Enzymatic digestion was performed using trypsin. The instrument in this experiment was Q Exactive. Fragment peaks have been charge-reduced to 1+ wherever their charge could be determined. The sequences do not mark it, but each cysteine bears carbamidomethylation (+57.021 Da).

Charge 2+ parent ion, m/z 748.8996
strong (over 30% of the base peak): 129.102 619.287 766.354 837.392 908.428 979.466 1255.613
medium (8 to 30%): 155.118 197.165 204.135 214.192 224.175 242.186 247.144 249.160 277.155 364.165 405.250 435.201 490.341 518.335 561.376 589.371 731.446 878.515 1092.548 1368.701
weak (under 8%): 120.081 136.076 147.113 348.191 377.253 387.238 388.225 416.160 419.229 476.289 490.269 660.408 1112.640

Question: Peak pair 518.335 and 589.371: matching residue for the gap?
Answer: Delta = 71.036; match: alanine (A) (residue mass 71.037).

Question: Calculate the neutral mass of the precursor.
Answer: That works out to 1495.785 Da: (m/z − 1.00728) × 2.

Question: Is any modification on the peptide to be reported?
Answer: No modification to report.

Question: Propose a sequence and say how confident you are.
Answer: KIYIAAAFPSACGK - 99%

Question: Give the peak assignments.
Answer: 120.08 imm F, 129.10 y1-H2O, 136.08 imm Y, 147.11 y1, 204.14 y2, 214.19 a2, 224.18 b2-H2O, 242.19 b2, 249.16 internal IY-CO, 277.16 internal IY, 348.19 internal YIA, 364.17 y3, 377.25 a3, 387.24 b3-H2O, 388.23 b3-NH3, 405.25 b3, 416.16 internal PSAC, 419.23 internal YIAA, 435.20 y4, 490.34 a4, 518.34 b4, 561.38 a5, 589.37 b5, 619.29 y6, 660.41 b6, 731.45 b7, 766.35 y7, 837.39 y8, 878.52 b8, 908.43 y9, 979.47 y10, 1092.55 y11, 1255.61 y12, 1368.70 y13

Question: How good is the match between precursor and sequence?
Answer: The theoretical m/z is 748.9001, which gives an error of -0.7 ppm.

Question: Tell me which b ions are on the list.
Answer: b2, b3, b4, b5, b6, b7 and b8.

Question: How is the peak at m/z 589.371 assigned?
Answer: The ion b5 accounts for m/z 589.371: the first 5 residues (KIYIA), charge 1+.